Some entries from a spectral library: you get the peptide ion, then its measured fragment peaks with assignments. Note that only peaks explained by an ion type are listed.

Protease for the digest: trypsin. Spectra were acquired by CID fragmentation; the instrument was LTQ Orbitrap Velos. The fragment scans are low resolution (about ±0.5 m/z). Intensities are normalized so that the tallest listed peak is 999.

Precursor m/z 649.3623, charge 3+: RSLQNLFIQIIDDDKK
275.2 173 y2
599.5 403 b5
607.5 444 b10^2
620.4 356 y5
674.6 416 y11^2
712.5 584 b6
733.4 832 y6
734.5 289 y6 M+1
846.5 641 y7
847.5 199 y7 M+1
859.6 999 b7
860.6 427 b7 M+1
957.6 227 y8-NH3
972.7 362 b8
973.7 183 b8 M+1
974.6 373 y8
1100.7 321 b9
Confidence: firm, 99%

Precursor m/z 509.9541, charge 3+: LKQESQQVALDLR
242.3 73 b2
288.2 328 y2
343.9 74 y6^2
399.0 87 y7-H2O^2
403.3 191 y3
404.4 60 y3 M+1
407.8 66 y7^2
421.9 236 b7^2
471.4 782 b8^2
516.4 249 y4
517.5 50 y4 M+1
563.4 182 b10^2
587.4 999 y5
588.4 220 y5 M+1
621.1 290 b11^2
644.2 206 y11^2
686.5 230 y6
687.5 64 y6 M+1
714.5 80 b6
842.5 91 b7
941.7 38 b8
Confidence: firm, 99%